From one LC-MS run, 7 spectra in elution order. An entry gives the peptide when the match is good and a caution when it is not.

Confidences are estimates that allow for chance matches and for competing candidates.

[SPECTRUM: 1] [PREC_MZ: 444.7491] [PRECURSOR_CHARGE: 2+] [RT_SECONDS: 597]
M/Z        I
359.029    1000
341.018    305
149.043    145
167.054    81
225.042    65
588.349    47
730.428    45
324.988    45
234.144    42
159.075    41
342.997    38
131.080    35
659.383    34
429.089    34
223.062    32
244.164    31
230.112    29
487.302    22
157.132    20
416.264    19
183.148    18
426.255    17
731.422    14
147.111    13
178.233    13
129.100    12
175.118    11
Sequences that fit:
1. SAATAAAVAR (prob. 0.85)
Mass error: +1.3 ppm
Bonds covered: 5 of 9
Order not fixed by the main ion series: S1-A2, T4-A5, A7-A9
Fragment ions: 175.118 [y1 +R], 416.264 [y4 +AVA], 487.302 [y5 +A], 659.383 [y7 +TA], 730.428 [y8 +A], 159.075 [b2 +SA], 230.112 [b3 +A], 131.080 [a2]

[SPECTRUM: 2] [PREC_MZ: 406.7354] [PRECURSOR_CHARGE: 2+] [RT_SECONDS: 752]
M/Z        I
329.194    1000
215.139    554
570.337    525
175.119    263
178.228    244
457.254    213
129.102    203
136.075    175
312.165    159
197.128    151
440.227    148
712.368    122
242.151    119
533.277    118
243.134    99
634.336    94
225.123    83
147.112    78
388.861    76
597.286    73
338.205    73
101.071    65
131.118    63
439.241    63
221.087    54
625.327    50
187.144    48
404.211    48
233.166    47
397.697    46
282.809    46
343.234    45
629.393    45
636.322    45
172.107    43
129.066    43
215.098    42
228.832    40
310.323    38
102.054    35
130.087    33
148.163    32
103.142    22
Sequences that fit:
1. EILQPGR (prob. 0.70)
Fragment ions: 175.119 [y1 +R], 329.194 [y3 +PG], 457.254 [y4 +Q], 570.337 [y5 +L], 243.134 [b2 +EI], 312.165 [y3-NH3], 439.241 [y4-H2O], 440.227 [y4-NH3], 225.123 [b2-H2O], 338.205 [b3-H2O], 102.054 [a1], 215.139 [a2], 242.151 [int LQ], 101.071 [Imm-Q]

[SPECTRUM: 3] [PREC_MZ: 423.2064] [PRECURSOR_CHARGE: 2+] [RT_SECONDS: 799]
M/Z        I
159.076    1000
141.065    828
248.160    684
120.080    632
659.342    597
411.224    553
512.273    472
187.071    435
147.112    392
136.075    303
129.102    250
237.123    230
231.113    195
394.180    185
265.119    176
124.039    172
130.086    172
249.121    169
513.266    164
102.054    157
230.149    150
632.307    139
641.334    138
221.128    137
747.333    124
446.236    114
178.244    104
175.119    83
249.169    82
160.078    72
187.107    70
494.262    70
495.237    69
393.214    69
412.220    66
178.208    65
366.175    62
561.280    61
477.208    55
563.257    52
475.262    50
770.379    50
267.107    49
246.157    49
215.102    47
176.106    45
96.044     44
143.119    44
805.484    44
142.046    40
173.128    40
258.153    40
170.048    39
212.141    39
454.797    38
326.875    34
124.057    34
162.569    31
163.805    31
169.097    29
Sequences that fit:
1. GEFTYTK (prob. 0.90)
Mass error: +1.8 ppm
Bonds covered: 5 of 6
Order not fixed by the main ion series: G1-E2
Fragment ions: 147.112 [y1 +K], 248.160 [y2 +T], 411.224 [y3 +Y], 512.273 [y4 +T], 659.342 [y5 +F], 187.071 [b2 +GE], 129.102 [y1-H2O], 130.086 [y1-NH3], 230.149 [y2-H2O], 393.214 [y3-H2O], 494.262 [y4-H2O], 495.237 [y4-NH3], 641.334 [y5-H2O], 770.379 [y6-H2O], 159.076 [a2], 237.123 [int TY-CO], 265.119 [int TY], 102.054 [Imm-E], 120.080 [Imm-F], 136.075 [Imm-Y], 160.078 [a2 iso1]

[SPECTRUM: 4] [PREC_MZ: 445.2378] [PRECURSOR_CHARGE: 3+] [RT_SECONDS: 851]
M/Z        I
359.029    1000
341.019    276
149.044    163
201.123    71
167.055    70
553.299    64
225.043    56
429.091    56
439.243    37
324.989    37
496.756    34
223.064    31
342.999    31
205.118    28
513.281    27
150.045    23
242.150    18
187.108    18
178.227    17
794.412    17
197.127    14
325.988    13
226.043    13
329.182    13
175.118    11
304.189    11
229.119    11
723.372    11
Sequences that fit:
1. DILDAHRPPSGR (prob. 0.90)
Mass error: +1.3 ppm
Bonds covered: 5 of 11
Order not fixed by the main ion series: D1-I2, A5-R7, P8-G11
Fragment ions: 175.118 [y1 +R], 513.281 [y5], 439.243 [y8 2+ +AHR], 496.756 [y9 2+ +D], 553.299 [y10 2+ +L], 229.119 [b2 +DI], 201.123 [a2]

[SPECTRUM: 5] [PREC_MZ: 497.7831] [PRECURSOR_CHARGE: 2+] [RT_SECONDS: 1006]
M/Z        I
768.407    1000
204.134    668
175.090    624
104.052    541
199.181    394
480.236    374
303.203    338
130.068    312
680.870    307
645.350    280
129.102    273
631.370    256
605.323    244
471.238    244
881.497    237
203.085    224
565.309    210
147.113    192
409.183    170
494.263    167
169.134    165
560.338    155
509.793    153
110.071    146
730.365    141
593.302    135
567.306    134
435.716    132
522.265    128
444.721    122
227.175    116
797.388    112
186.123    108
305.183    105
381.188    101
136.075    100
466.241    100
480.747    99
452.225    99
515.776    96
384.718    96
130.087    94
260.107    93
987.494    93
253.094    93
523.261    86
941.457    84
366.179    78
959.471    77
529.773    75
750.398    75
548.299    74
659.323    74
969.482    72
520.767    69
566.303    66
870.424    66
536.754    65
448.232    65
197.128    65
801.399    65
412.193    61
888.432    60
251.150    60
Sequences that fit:
1. ILYGGSVSAK (prob. 0.80)
Fragment ions: 147.113 [y1 +K], 305.183 [y3 +SA], 548.299 [y6 +GSV], 605.323 [y7 +G], 227.175 [b2 +IL], 129.102 [y1-H2O], 130.087 [y1-NH3], 199.181 [a2], 136.075 [Imm-Y]

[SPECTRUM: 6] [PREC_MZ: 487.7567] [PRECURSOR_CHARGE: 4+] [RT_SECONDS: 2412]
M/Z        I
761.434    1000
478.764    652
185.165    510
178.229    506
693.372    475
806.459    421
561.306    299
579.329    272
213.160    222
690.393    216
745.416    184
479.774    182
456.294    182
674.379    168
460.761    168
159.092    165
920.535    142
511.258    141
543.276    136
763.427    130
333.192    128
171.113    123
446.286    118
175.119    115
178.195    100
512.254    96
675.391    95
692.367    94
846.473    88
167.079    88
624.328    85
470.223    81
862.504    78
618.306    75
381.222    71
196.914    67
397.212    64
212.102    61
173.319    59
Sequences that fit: unassigned

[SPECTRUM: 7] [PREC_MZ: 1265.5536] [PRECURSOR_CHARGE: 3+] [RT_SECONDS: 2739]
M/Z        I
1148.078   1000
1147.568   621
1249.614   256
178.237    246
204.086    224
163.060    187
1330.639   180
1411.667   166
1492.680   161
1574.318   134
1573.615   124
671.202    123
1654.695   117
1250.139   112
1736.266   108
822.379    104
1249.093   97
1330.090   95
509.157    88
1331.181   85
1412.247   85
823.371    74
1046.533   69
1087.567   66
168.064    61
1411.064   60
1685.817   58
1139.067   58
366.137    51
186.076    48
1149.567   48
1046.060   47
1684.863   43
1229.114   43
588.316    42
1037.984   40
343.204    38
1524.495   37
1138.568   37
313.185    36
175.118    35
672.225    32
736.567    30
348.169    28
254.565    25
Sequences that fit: no confident match

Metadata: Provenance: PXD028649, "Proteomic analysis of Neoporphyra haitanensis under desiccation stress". Source organism: Pyropia haitanensis. Peptides were produced with trypsin as the protease. Fragmentation: HCD; instrument: Orbitrap Fusion Lumos.